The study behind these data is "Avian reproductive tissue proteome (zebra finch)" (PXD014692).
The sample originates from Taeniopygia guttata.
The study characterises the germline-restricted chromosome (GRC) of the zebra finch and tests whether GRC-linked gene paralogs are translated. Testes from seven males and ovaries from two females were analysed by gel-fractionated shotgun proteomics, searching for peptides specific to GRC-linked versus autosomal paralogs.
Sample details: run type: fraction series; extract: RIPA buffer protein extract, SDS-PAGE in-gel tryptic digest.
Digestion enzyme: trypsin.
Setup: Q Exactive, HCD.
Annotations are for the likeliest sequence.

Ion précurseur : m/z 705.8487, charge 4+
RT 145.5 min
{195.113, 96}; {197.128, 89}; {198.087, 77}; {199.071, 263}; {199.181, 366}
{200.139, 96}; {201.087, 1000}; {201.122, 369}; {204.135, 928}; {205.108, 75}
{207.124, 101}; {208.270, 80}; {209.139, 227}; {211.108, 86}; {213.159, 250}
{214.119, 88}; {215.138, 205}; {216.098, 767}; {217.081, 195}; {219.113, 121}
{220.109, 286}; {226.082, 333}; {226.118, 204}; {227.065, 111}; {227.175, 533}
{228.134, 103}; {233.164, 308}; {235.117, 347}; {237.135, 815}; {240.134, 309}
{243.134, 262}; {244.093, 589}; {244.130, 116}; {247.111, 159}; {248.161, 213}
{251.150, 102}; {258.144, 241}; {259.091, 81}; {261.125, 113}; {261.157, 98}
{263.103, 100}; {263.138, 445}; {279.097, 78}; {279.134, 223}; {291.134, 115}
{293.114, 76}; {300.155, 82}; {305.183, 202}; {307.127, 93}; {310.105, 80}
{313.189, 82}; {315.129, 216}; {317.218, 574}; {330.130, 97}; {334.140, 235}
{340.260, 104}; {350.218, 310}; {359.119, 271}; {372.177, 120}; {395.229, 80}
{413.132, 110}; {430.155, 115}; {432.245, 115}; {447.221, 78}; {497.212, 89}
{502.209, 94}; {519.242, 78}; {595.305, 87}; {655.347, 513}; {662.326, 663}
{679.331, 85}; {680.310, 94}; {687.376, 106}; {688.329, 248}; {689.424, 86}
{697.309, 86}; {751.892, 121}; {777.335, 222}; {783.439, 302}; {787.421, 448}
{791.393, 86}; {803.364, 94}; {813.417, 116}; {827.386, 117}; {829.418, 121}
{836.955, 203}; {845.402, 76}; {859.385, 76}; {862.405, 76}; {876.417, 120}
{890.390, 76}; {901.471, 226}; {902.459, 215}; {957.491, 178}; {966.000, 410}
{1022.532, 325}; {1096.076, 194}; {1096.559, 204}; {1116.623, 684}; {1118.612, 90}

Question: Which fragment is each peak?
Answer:
| m/z | ion |
|---|---|
| 201.087 | b2 |
| 248.161 | y2 |
| 300.155 | int EVA |
| 315.129 | b3 |
| 330.130 | int AEE |
| 334.140 | int DAF |
| 359.119 | int NED |
| 372.177 | int LEE |
| 395.229 | y3 |
| 430.155 | int NEDA |
| 447.221 | int DAFL |
| 519.242 | int FLEE |
| 655.347 | y5 |
| 687.376 | y11++ |
| 751.892 | y12++ |
| 783.439 | y6 |
| 787.421 | y13++ |
| 836.955 | y14++ |
| 890.390 | b8 |
| 901.471 | y15++ |
| 957.491 | y16-NH3++ |
| 966.000 | y16++ |
| 1022.532 | y17++ |
| 1096.076 | y18++ |
| 1116.623 | y9 |

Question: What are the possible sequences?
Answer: {"AENEDAFLEEVAEEKPHVKPYFTK": 0.99}

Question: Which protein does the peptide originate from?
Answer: Myosin light chain kinase, smooth muscle (MYLK, H0Z1F4), residues 1820 to 1843.

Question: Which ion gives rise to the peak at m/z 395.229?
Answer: The ion observed at m/z 395.229 is y3. It represents the last 3 residues (FTK), charge 1+.

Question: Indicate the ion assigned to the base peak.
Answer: At m/z 201.087 the ion is b2, which denotes the first 2 residues (AE), charge 1+.

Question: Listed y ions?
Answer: y2, y3, y5, y6, y9, y11, y12, y13, y14, y15, y16, y17 and y18.